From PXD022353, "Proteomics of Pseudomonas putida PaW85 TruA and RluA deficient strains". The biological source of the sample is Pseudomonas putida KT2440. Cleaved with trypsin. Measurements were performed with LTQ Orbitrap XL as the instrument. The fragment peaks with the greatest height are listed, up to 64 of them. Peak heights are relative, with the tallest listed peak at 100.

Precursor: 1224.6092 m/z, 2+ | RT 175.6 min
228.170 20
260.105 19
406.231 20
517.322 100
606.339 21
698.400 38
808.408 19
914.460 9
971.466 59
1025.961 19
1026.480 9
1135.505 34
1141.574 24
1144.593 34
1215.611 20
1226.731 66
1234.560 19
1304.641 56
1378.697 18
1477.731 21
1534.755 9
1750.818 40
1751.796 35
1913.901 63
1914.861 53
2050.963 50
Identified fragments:
y4	406.231
y6 +SL	606.339
y8 +SD	808.408
y9 +Y	971.466
y11 +AV	1141.574
y12 +Y	1304.641
y14 +MV	1534.755
y16 +TD	1750.818
y17 +Y	1913.901
y18 +H	2050.963
y18^2	1025.961
b6	698.400
b8 +TD	914.460
b10 +MV	1144.593
b12 +YA	1378.697
b13 +V	1477.731
b5-18	517.322
precursor-18^2	1215.611
internal-VK	228.170
Putative peptide: AVVKHYTDMVYAVYSDSLSTAK [95%]
Modified residues: none | Chemical formula: C110H170N26O35S | Monoisotopic mass: 2447.2043 Da | Matched intensity: 73% | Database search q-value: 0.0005 | Species: Pseudomonas putida | Neutral mass: 2447.204 Da